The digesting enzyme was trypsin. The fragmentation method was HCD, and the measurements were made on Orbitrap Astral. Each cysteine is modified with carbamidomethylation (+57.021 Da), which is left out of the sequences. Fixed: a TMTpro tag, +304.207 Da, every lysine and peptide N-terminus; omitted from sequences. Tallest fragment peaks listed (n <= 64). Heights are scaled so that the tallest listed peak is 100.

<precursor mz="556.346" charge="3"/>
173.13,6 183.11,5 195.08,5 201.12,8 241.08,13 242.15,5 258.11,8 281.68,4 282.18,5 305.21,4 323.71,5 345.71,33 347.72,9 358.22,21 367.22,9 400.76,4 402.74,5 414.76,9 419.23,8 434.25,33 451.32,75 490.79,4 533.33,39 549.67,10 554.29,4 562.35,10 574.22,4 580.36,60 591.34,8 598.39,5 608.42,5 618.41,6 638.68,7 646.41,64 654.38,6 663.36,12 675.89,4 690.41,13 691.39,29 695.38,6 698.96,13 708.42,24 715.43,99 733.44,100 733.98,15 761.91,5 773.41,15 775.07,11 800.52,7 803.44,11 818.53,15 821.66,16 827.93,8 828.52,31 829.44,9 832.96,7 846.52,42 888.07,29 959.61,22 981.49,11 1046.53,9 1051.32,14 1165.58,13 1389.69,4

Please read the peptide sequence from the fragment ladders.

The neutral mass calculated from the precursor m/z 556.346 and charge 3+ is 1666.016 Da.

Beginning at water plus a proton (19.018), read the y ions from the C-terminus:
y1 451.32: +432.30 = K(+304.21)
y2 580.36: +129.04 = E
y3 708.42: +128.06 = Q
Step from the last y ion to MH+: 958.60 = a gap, not read here

b ions, from the N-terminus, starting at a proton (1.007):
b1 434.25: +433.24 = E with the terminal +304.21
b2 533.33: +99.08 = V
b3 646.41: +113.08 = L/I
b4 733.44: +87.03 = S
b5 846.52: +113.08 = L/I
b6 959.61: +113.09 = L/I
From the end of the b ladder to the whole peptide (MH+, less water): 689.40 = a gap, not read here

We match the spectrum to EVLSLLQEK, calculated mass 1666.016 Da. The mass differences alone cannot distinguish L from I.

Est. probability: 0.99
Ions assigned: 173.13 internal LS-CO, 183.11 internal LS-H2O, 201.12 internal LS, 242.15 internal LQ, 258.11 internal QE, 281.68 y2-H2O^2, 305.21 whole tag, 345.71 y3-H2O^2, 402.74 y4-NH3^2, 434.25 b1, 451.32 y1, 533.33 b2, 562.35 y2-H2O, 580.36 y2, 618.41 a3, 646.41 b3, 690.41 y3-H2O, 691.39 y3-NH3, 708.42 y3, 715.43 b4-H2O, 733.44 b4, 818.53 a5, 828.52 b5-H2O, 846.52 b5, 959.61 b6